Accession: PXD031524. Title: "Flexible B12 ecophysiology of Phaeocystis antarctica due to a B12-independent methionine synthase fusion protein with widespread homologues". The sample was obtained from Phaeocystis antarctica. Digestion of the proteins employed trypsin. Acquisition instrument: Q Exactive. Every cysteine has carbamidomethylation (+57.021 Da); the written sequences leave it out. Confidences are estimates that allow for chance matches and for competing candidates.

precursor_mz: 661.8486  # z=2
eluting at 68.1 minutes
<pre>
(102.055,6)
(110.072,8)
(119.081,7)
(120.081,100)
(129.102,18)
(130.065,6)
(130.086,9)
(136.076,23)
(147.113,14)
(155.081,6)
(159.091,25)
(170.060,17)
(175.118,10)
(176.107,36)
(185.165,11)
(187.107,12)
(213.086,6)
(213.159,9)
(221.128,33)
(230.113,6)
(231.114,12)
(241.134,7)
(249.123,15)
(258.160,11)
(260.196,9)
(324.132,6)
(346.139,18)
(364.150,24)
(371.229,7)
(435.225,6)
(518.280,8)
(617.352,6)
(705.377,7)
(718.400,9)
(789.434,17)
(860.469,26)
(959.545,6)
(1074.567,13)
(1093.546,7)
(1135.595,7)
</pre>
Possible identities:
  FTDVAATVEELK (prob. 99%)
Modifications: none
Calculated mass: 1321.6765 Da
Precursor mass error: +4.6 ppm
Backbone bonds with an ion: 9 of 11
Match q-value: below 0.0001
Protein: proton-translocating NAD(P)(+) transhydrogenase (PANT1444_LOCUS2864, A0A7S0E390)
Taxon: Phaeocystis antarctica
What each peak is: 102.06 = E immonium, 120.08 = F immonium, 129.10 = y1-H2O, 130.09 = y1-NH3, 147.11 = y1, 221.13 = a2, 231.11 = b2-H2O, 249.12 = b2, 260.20 = y2, 346.14 = b3-H2O, 364.15 = b3, 371.23 = y3-H2O, 518.28 = y4, 617.35 = y5, 718.40 = y6, 789.43 = y7, 860.47 = y8, 959.55 = y9, 1074.57 = y10